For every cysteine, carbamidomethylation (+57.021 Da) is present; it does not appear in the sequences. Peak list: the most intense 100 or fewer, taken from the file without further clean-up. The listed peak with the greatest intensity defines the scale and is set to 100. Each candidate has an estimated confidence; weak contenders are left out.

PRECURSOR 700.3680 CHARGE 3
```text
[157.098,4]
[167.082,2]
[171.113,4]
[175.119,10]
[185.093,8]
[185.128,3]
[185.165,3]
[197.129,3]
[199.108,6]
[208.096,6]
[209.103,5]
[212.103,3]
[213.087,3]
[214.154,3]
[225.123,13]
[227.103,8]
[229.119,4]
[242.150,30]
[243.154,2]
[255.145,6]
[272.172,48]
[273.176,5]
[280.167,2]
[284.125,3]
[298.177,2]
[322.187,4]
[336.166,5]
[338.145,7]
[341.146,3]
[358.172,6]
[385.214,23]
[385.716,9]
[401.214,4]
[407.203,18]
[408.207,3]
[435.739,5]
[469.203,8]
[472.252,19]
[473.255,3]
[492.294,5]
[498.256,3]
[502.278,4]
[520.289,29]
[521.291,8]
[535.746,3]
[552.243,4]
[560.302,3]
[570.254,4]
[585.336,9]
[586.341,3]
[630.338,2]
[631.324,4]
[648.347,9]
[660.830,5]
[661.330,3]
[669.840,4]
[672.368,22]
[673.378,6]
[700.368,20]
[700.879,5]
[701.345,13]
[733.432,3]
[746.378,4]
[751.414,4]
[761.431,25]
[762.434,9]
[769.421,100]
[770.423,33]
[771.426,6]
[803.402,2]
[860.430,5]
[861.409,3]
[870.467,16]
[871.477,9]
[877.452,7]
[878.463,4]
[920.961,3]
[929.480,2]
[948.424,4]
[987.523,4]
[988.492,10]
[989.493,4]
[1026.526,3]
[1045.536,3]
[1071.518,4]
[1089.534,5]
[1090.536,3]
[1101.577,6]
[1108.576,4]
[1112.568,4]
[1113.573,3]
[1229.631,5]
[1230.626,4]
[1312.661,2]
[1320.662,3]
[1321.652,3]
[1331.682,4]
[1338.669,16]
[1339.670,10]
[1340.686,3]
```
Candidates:
  LQPTHALPEGGQTPSIAEPR (prob. 99%)
Modified residues: none | Chemical formula: C91H147N27O30 | Calculated monoisotopic mass: 2098.0807 Da | Precursor error: +0.7 ppm | Cleavages seen: 13 of 19 | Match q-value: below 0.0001 | Source protein: NADH:ubiquinone reductase (non-electrogenic) (MXAN_1442, Q1DCC4) | Protein positions: 426-445 | Taxon: Myxococcus xanthus | Observed mass: 2098.082 Da | Order not shown by the fragments: L1-Q2, P3-A6, P8-E9
Peaks accounted for: 175.119 y1+, 272.172 y2+, 401.214 y3+, 472.252 y4+, 585.336 y5+, 672.368 y6+, 769.421 y7+, 385.214 y7++, 870.467 y8+, 435.739 y8++, 1112.568 y11+, 1338.669 y13+, 669.840 y13++, 929.480 y18++, 242.150 b2+, 648.347 b6+, 761.431 b7+, 987.523 b9+, 1101.577 b11+, 1229.631 b12+, 255.145 y2-NH3+, 751.414 y7-H2O+, 1320.662 y13-H2O+, 660.830 y13-H2O++, 920.961 y18-NH3++, 225.123 b2-NH3+, 630.338 b6-H2O+, 631.324 b6-NH3+, 1312.661 b13-H2O+, 214.154 a2+, 733.432 a7+, 700.368 parent+++, 157.098 int PS-CO, 167.082 int PS-H2O, 171.113 int PT-CO, 185.093 int PS, 185.128 int AL, 199.108 int PT, 209.103 int HA, 227.103 int PE, 280.167 int PSI-H2O, 284.125 int PEG, 298.177 int PSI, 322.187 int HAL, 336.166 int PTH, 341.146 int PEGG, 407.203 int PTHA, 469.203 int PEGGQ, 498.256 int PSIAE, 520.289 int PTHAL, 570.254 int PEGGQT, 243.154 b2+ M+1, 273.176 y2+ M+1, 385.716 y7++ M+1, 408.207 int PTHA M+1, 473.255 y4+ M+1, 521.291 int PTHAL M+1, 586.341 y5+ M+1, 661.330 y13-H2O++ M+1, 762.434 b7+ M+1, 770.423 y7+ M+1, 771.426 y7+ M+2, 871.477 y8+ M+1, 1113.573 y11+ M+1, 1230.626 b12+ M+1, 1339.670 y13+ M+1

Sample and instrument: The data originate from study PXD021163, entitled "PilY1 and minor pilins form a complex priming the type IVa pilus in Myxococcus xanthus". Organism of origin: Myxococcus xanthus DK 1622. Experimental condition: strain: DK1622 derivative. Proteolysis was carried out with trypsin. Recorded on Q Exactive.